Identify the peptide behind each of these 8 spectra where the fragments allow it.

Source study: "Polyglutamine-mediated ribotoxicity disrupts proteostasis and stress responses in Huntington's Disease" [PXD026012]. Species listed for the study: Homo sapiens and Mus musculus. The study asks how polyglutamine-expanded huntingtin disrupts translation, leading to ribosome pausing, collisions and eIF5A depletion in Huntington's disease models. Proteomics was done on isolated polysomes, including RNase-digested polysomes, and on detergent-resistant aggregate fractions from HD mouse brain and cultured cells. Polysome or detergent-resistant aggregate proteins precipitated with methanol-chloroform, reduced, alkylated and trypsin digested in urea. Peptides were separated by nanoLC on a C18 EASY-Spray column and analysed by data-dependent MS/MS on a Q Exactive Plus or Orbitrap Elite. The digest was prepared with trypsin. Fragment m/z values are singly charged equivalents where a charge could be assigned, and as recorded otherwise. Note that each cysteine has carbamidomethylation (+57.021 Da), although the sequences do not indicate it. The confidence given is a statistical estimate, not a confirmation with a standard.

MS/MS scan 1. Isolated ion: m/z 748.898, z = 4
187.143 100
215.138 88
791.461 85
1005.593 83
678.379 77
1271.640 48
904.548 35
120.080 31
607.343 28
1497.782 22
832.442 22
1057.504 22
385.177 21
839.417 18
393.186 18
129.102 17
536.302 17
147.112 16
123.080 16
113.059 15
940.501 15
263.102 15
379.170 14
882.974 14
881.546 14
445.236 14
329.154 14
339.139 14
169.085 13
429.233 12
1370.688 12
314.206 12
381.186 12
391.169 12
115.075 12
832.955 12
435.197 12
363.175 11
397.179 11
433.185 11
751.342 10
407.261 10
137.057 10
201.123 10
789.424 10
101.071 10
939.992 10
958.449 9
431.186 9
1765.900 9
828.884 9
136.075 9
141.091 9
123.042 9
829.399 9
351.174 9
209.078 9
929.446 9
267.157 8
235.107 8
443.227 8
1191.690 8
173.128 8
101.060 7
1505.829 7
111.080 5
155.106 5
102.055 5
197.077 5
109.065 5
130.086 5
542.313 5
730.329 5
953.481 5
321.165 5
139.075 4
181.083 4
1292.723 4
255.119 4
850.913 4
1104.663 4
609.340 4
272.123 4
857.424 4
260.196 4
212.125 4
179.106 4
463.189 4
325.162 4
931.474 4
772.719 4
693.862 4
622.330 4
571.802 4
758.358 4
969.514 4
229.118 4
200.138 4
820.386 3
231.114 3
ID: TLVDIAKSQDAEVGDGTTSVTLLAAEFLK
How sure: confident
Modified residues: none
Backbone bonds with an ion: 19 of 28
Peaks accounted for: 101.071: Q immonium; 102.055: E immonium; 120.080: F immonium; 129.102: y1-H2O; 130.086: y1-NH3; 147.112: y1; 173.128: internal-VT-CO; 187.143: a2; 200.138: internal-AK; 201.123: internal-VT; 215.138: b2; 229.118: internal-DI; 260.196: y2; 272.123: internal-VGD; 314.206: b3; 407.261: y3; 429.233: b4; 536.302: y4; 542.313: b5; 571.802: b11²⁺; 607.343: y5; 678.379: y6; 791.461: y7; 850.913: b17²⁺; 904.548: y8; 1005.593: y9; 1104.663: y10; 1191.690: y11; 1271.640: b12; 1292.723: y12; 1370.688: b13

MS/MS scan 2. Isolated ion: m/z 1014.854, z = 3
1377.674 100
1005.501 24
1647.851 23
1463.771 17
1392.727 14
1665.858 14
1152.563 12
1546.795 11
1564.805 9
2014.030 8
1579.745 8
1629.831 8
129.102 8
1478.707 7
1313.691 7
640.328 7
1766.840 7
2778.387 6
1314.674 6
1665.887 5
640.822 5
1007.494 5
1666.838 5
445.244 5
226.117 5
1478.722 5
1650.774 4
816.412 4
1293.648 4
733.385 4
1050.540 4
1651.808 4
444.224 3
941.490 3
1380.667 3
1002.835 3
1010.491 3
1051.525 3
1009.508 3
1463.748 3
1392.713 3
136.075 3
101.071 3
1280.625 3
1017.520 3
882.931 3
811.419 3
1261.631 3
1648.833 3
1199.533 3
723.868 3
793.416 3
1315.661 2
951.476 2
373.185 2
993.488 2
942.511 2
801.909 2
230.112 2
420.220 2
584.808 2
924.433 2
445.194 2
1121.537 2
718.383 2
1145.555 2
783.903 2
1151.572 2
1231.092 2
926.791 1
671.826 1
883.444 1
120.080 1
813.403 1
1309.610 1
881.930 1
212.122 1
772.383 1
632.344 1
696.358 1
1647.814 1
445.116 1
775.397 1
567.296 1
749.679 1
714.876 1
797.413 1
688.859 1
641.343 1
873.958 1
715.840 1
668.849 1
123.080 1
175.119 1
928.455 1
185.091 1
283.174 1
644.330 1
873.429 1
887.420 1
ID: GTLKGHNGWVTQIATTPQFPDM(ox)ILSASR
How sure: confident
Modified residues: oxidation on M22
Backbone bonds with an ion: 14 of 27
Peaks accounted for: 101.071: Q immonium; 120.080: F immonium; 175.119: y1; 226.117: internal-PQ; 230.112: internal-TQ; 373.185: internal-PQF; 420.220: y4; 444.224: internal-GWVT; 567.296: b11-H2O²⁺; 640.328: b12²⁺; 640.822: y11²⁺; 723.868: b14-NH3²⁺; 793.416: y7; 951.476: b9; 1005.501: y9; 1050.540: b10; 1152.563: y10; 1261.631: b12-H2O; 1280.625: y11; 1293.648: y23²⁺; 1377.674: y12; 1392.727: b13; 1463.771: b14; 1478.722: y13; 1546.795: b15-H2O; 1564.805: b15; 1647.851: b16-H2O; 1648.833: b16-NH3; 1665.858: b16

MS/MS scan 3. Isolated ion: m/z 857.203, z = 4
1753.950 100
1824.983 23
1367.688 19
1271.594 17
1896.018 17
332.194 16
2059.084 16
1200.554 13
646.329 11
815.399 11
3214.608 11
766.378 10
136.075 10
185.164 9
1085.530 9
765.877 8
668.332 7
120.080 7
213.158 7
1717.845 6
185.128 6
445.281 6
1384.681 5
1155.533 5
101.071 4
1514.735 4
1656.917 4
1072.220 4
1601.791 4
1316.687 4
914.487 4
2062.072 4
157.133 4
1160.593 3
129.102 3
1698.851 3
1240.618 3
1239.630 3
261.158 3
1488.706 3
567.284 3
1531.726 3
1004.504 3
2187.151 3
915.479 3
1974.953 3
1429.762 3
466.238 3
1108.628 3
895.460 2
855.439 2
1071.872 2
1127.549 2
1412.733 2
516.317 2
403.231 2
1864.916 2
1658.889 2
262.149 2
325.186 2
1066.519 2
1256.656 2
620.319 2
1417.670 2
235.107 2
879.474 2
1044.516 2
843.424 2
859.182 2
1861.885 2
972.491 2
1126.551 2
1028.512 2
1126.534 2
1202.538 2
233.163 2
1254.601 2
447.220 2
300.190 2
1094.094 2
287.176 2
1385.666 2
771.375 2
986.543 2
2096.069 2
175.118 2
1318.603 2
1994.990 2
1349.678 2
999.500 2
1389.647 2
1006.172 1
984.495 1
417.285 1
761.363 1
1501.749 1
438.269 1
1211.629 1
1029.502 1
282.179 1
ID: IVSLFAEHNDLQYAAPGGLIGVGTKIDPTLCR
How sure: probable
Modified residues: only the fixed ones
Backbone bonds with an ion: 15 of 31
Peaks accounted for: 101.071: Q immonium; 120.080: F immonium; 136.075: Y immonium; 175.118: y1; 185.164: a2; 213.158: b2; 233.163: internal-LF-CO; 235.107: internal-YA; 261.158: internal-LF; 282.179: b3-H2O; 300.190: b3; 325.186: internal-PGGL; 332.194: internal-LFA; 438.269: internal-PGGLI; 620.319: b11²⁺; 646.329: y5; 761.363: y6; 765.877: b13²⁺; 766.378: b13²⁺ 13C; 879.474: b8-H2O; 1071.872: y30³⁺; 1094.094: y21²⁺; 1126.551: b10; 1127.549: b10 13C; 1160.593: y10; 1211.629: a11; 1239.630: b11; 1256.656: y24-NH3²⁺; 1316.687: y12; 1349.678: b12-H2O; 1367.688: b12; 1412.733: y13-NH3; 1429.762: y13; 1601.791: b14; 1656.917: y16; 1753.950: y17; 1824.983: y18; 1896.018: y19; 2059.084: y20; 2187.151: y21

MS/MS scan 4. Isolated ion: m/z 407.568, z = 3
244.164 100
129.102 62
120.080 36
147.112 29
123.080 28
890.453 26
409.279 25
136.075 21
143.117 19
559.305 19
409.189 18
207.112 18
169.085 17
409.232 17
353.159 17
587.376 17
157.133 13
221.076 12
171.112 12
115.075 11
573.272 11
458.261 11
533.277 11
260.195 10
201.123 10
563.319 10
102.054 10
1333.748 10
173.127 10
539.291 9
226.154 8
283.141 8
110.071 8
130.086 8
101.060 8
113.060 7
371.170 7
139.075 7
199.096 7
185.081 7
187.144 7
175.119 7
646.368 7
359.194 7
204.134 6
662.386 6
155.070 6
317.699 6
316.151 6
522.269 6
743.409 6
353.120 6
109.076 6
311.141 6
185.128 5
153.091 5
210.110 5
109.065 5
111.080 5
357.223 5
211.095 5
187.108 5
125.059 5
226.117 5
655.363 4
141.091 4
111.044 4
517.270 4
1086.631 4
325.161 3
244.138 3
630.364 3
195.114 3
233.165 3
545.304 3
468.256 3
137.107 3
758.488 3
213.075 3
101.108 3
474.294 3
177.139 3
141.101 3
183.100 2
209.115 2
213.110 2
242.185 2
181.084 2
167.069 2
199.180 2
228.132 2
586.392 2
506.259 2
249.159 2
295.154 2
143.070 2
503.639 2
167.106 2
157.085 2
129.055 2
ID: SFKLSVTVDPK
How sure: confident
Modified residues: none
Backbone bonds with an ion: 6 of 10
Peaks accounted for: 101.108: K immonium; 120.080: F immonium; 129.102: y1-H2O; 130.086: y1-NH3; 147.112: y1; 207.112: a2; 226.154: y2-H2O; 244.164: y2; 316.151: internal-TVD; 359.194: y3; 458.261: y4; 545.304: b5-H2O; 559.305: y5; 563.319: b5; 662.386: b6

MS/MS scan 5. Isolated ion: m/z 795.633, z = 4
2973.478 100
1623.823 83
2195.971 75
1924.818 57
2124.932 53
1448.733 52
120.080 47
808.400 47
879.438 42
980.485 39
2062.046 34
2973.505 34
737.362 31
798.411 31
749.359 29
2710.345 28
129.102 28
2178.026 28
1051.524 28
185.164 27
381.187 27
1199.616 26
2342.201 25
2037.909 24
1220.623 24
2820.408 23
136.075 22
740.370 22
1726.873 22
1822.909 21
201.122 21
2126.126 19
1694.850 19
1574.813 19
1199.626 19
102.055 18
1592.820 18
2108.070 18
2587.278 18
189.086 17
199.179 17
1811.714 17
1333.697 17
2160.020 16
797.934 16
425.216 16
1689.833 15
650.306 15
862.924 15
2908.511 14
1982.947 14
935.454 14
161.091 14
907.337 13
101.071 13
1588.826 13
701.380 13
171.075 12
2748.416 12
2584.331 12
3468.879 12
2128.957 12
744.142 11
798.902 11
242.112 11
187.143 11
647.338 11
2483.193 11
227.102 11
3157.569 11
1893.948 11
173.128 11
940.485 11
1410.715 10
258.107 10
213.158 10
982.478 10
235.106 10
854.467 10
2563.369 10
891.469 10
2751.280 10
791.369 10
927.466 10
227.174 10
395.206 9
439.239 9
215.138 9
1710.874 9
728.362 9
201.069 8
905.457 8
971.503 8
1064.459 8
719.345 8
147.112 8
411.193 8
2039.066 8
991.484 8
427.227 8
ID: DIKEKLCYVALDFEQEM(ox)ATAASSSSLEK
How sure: probable
Modified residues: oxidation on M17
Backbone bonds with an ion: 12 of 27
Peaks accounted for: 101.071: Q immonium; 102.055: E immonium; 120.080: F immonium; 129.102: y1-H2O; 136.075: Y immonium; 147.112: y1; 201.122: a2; 719.345: y7-H2O; 737.362: y7; 791.369: b20³⁺; 798.411: b13²⁺; 808.400: y8; 862.924: b14²⁺; 879.438: y9; 980.485: y10; 982.478: b16-H2O²⁺; 991.484: b16²⁺; 1051.524: y11; 1220.623: b10; 1333.697: b11; 1448.733: b12; 2128.957: b17

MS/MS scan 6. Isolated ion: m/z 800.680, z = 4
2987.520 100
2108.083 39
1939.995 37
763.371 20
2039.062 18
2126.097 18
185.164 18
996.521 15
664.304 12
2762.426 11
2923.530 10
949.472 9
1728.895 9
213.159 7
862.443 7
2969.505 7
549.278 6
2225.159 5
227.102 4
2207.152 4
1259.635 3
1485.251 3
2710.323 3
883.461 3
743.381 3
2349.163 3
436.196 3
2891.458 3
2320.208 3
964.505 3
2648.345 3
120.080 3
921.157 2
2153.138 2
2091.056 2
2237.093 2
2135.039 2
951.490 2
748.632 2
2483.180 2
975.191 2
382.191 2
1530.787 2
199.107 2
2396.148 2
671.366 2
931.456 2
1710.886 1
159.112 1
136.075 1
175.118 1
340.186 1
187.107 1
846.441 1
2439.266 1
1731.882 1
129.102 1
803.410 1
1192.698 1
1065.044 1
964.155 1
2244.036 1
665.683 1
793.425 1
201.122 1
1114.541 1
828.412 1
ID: VIPELNGKLTGM(ox)AFRVPTPNVSVVDLTCR
How sure: confident
Modified residues: oxidation on M12
Backbone bonds with an ion: 14 of 28
Peaks accounted for: 120.080: F immonium; 159.112: internal-VS-CO; 175.118: y1; 185.164: a2; 187.107: internal-VS; 199.107: internal-PT; 213.159: b2; 227.102: internal-PE; 340.186: internal-IPE; 382.191: y6²⁺; 436.196: y3; 549.278: y4; 664.304: y5; 763.371: y6; 862.443: y7; 883.461: y24³⁺; 921.157: y25³⁺; 931.456: y8-H2O; 949.472: y8; 964.155: y26³⁺; 996.521: y27³⁺; 1259.635: y11; 1485.251: y27-H2O²⁺; 2135.039: y19; 2320.208: b22-H2O; 2349.163: y21; 2648.345: y24; 2923.530: y27-CH4SO; 2969.505: y27-H2O; 2987.520: y27

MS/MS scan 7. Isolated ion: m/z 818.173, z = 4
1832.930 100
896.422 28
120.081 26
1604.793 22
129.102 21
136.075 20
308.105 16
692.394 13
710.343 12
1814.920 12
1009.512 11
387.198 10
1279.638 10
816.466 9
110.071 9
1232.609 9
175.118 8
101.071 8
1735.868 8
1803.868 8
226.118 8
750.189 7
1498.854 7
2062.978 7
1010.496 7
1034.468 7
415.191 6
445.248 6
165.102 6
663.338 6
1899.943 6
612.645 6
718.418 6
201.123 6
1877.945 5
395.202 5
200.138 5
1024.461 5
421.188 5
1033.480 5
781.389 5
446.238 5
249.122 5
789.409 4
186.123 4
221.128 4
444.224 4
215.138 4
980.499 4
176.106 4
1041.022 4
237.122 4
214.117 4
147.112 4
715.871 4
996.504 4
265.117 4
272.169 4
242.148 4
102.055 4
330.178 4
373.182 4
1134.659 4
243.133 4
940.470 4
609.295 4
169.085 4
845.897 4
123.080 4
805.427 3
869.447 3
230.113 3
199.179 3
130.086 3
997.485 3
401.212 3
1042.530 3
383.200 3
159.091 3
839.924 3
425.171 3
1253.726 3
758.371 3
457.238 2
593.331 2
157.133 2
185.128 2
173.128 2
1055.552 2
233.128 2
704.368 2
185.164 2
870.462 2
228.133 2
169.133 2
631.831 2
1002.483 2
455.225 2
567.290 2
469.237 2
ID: GTLKGHNGWVTQIATTPQFPDMILSASRDK
How sure: possible
Peaks accounted for: 101.071: Q immonium; 110.071: H immonium; 120.081: F immonium; 129.102: y1-H2O; 130.086: y1-NH3; 147.112: y1; 159.091: W immonium; 383.200: b8²⁺; 401.212: y3-NH3; 445.248: y8²⁺; 567.290: b11-H2O²⁺; 663.338: y6; 1010.496: b19-H2O²⁺; 1232.609: y11; 1279.638: b12; 1604.793: y14; 1877.945: y17

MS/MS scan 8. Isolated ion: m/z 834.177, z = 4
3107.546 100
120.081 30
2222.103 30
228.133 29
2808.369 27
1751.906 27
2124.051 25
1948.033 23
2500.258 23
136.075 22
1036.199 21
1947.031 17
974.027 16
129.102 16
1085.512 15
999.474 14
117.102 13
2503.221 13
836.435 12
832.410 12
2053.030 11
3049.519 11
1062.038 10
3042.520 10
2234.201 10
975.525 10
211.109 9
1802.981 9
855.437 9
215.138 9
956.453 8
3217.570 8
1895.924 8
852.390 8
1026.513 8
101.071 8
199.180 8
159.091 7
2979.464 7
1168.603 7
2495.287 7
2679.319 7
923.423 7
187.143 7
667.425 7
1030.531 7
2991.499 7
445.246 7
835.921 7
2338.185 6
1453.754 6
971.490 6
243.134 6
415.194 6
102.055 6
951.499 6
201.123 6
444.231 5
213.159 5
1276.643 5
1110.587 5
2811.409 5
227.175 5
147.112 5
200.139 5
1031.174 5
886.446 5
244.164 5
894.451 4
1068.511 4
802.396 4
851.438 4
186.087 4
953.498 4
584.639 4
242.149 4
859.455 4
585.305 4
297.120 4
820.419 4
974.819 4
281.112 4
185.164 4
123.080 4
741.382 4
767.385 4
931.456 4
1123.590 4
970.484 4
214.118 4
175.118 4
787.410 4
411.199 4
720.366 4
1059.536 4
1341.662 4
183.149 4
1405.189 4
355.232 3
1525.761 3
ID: VQGGALEESQLVAGVAFKKTFSYAGFEM(ox)QPK
How sure: probable
Modified residues: oxidation on M28
Backbone bonds with an ion: 13 of 30
Peaks accounted for: 101.071: Q immonium; 102.055: E immonium; 120.081: F immonium; 129.102: y1-H2O; 136.075: Y immonium; 147.112: y1; 186.087: internal-GGA; 200.139: a2; 211.109: b2-NH3; 228.133: b2; 242.149: internal-GAL; 244.164: y2; 741.382: y20³⁺; 852.390: y7; 923.423: y8; 999.474: b10; 1026.513: y18²⁺; 1062.038: y19²⁺; 1895.924: y16; 2222.103: y20; 2679.319: y24; 2808.369: y25; 3049.519: y28; 3217.570: y30-NH3